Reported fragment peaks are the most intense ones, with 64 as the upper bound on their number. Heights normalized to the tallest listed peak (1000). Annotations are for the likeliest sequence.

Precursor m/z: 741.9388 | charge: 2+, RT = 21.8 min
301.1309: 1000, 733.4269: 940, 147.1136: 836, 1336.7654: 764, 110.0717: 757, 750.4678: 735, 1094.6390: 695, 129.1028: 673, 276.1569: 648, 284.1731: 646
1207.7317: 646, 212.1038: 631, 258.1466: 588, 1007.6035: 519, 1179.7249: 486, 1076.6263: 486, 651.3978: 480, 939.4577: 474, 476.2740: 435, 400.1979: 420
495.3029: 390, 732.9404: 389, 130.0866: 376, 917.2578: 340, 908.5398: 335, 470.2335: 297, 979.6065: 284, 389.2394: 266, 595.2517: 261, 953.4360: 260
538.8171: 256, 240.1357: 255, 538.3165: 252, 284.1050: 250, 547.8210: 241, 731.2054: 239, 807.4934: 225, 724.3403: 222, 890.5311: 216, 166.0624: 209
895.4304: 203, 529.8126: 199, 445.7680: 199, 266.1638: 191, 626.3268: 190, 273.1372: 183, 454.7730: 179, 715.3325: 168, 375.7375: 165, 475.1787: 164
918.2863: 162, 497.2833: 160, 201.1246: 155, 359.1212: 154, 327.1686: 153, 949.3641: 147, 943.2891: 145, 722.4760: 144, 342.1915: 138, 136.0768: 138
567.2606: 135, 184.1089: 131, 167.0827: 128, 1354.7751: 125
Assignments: 147.1136 -> y1; 276.1569 -> y2; 389.2394 -> y3; 476.2740 -> y4; 342.1915 -> b3; 538.3165 -> b5; 651.3978 -> b6; 750.4678 -> b7; 375.7375 -> b7²⁺; 807.4934 -> b8; 908.5398 -> b9; 454.7730 -> b9²⁺; 1007.6035 -> b10; 1094.6390 -> b11; 547.8210 -> b11²⁺; 1207.7317 -> b12; 1336.7654 -> b13; 129.1028 -> y1-H2O; 130.0866 -> y1-NH3; 258.1466 -> y2-H2O; 890.5311 -> b9-H2O; 445.7680 -> b9-H2O²⁺; 495.3029 -> b10-H2O²⁺; 1076.6263 -> b11-H2O; 538.8171 -> b11-H2O²⁺; 722.4760 -> a7; 979.6065 -> a10; 1179.7249 -> a12; 732.9404 -> prec-H2O²⁺; 733.4269 -> prec-NH3²⁺; 201.1246 -> TV internal
First choice: RGQPVLVGTVSIEK
Match confidence: confident
Alternatives: none in contention
Chemical formula: C65H115N19O20
Bonds covered: 10 of 13
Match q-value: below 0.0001
Protein: Protein translocase subunit SecA (secA, A0A4P6HRF0)
Protein positions: 430-443

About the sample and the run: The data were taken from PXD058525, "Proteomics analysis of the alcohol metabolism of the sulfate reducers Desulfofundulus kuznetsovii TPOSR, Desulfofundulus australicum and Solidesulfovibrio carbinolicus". The sample: material: cells; genotype: wild type; treatment: electron donor: methanol; dose: 20 mM; medium: sulfate basal medium with cobalt and vitamin B12; time: mid-exponential phase. Proteolytic enzyme: trypsin. Fragment spectra were generated by HCD and measured on Orbitrap Exploris 480.